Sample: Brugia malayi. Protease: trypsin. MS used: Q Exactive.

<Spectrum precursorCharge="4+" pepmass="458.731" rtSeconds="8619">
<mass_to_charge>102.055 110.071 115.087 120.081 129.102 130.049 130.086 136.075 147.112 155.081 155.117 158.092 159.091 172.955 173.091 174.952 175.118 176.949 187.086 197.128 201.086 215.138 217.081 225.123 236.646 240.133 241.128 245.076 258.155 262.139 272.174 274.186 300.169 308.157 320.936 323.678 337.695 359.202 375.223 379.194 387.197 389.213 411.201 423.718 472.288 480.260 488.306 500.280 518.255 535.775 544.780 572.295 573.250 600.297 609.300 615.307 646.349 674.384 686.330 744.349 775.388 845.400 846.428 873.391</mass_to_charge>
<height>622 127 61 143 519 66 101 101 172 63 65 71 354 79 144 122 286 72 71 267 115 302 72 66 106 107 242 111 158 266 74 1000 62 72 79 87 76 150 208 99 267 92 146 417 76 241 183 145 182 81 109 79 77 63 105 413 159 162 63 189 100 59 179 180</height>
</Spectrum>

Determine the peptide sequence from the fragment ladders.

Given a precursor m/z of 458.731 and a charge of 4+, the neutral mass equals 1830.895 Da.

For the y series, read from the C-terminus and start from water plus a proton (19.018):
y1 175.118: +156.100 = R
y2 274.186: +99.068 = V
y3 389.213: +115.027 = D
y4 518.255: +129.042 = E
y5 646.349: +128.094 = K
y6 775.388: +129.039 = E
y7 846.428: +71.040 = A
Last y -> MH+ (whole peptide): 985.47 = residues not identified by this step

Stepping through the b ions from the N-terminus, beginning from a proton (1.007):
b2 258.155: +257.148 = maybe E + K, or R + T; order not shown
b3 387.197: +129.042 = E
b4 500.280: +113.083 = L/I
b5 615.307: +115.027 = D
b6 744.349: +129.042 = E
b7 873.391: +129.042 = E

The complement of y 846.428 lies 113.09 from b 873.391: L/I

That gives [257.148]ELDEELAEKEDVR; these steps do not settle the rest. Leu and Ile weigh the same, so both are written L.

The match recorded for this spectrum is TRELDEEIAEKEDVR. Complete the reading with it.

257.148: TR, 257.149 by calculation
Its calculated mass is 1830.896 Da, and the precursor gives 1830.895.

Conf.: confident
Fragment matches: 274.186 (y(2)+), 102.055 (imm(E)), 423.718 (y(7)++), 615.307 (b(5)+), 175.118 (y(1)+), 387.197 (b(3)+), 241.128 (b(2)-NH3+), 480.260 (y(8)++), 744.349 (b(6)+), 518.255 (y(4)+), 873.391 (b(7)+), 846.428 (y(7)+), 646.349 (y(5)+), 258.155 (b(2)+), 359.202 (a(3)+), 500.280 (b(4)+), 173.091 (internal AE-CO), 201.086 (internal AE), 245.076 (internal DE), 544.780 (y(9)++), 609.300 (y(10)++), 775.388 (y(6)+), 379.194 (y(6)-H2O++), 389.213 (y(3)+), 323.678 (y(5)++), 535.775 (y(9)-H2O++), 472.288 (a(4)+), 217.081 (internal DE-CO), 308.157 (b(5)++), 158.092 (y(1)-NH3+), 600.297 (y(10)-H2O++), 845.400 (a(7)+)